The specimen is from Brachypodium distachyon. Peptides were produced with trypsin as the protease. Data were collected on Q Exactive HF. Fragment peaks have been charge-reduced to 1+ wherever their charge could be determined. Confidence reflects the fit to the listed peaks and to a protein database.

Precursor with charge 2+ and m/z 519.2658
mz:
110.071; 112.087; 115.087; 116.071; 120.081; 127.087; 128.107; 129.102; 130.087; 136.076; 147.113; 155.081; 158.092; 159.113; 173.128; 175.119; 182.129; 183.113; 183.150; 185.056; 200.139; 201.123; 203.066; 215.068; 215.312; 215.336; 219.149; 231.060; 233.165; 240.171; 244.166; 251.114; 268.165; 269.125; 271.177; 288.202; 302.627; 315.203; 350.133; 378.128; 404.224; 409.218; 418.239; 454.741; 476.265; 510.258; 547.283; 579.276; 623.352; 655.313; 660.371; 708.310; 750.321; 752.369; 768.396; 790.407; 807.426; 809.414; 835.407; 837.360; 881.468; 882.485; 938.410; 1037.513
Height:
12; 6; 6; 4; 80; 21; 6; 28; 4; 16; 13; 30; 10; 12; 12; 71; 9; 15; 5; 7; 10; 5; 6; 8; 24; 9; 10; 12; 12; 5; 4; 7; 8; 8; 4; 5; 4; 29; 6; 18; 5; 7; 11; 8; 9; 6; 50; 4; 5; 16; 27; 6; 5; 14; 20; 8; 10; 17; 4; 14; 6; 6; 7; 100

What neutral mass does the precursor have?
Evaluating 2 × (m/z − 1.00728) gives 1036.517 Da.

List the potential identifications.
ERFEGMIR
Probability: 98%

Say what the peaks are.
y1 at 175.119, y2 at 288.202, y4 at 476.265, y6 at 752.369, y7²⁺ at 454.741, b6 at 750.321, y1-NH3 at 158.092, y2-NH3 at 271.177, b2-NH3 at 269.125, parent-H2O²⁺ at 510.258, parent at 1037.513, Imm-R-NH3 at 112.087, Imm-F at 120.081

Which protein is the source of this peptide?
Oxygen-dependent coproporphyrinogen-III oxidase, chloroplastic (LOC100832294, I1J1N0), residues 81 to 88.